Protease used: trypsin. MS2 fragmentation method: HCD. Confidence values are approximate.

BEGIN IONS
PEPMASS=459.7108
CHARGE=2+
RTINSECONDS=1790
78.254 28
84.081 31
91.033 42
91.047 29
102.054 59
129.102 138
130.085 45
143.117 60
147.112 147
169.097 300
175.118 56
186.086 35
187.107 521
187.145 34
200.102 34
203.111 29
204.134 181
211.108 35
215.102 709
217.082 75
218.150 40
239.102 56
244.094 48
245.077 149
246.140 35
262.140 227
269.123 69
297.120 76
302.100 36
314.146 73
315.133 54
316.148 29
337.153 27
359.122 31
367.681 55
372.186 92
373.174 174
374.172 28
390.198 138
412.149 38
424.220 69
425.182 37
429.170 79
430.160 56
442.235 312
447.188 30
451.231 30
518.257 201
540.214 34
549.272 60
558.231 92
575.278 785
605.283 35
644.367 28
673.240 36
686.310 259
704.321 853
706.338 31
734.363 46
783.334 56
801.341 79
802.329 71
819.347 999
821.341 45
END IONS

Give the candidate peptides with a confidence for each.
VDEGGAQDK, probability 0.99

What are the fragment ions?
y8 (819.35), y7 (704.32), y6 (575.28), b2 (215.10), a2 (187.11), y7-18 (686.31), y2 (262.14), y5 (518.26), y3-17 (373.17), internal DE (245.08), y1 (147.11), y1-18 (129.10), y3 (390.20), y3-18 (372.19), y8-18 (801.34), internal DE-28 (217.08), internal GGAQ (314.15), imm E (102.05), internal QD (244.09), y1-17 (130.09), internal DEG (302.10), internal GGA (186.09), internal AQ (200.10), internal DEGG (359.12), imm K-17 (84.08), a3 (316.15)

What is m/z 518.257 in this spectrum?
The ion observed at m/z 518.257 is y5. It represents the last 5 residues (GAQDK), charge 1+.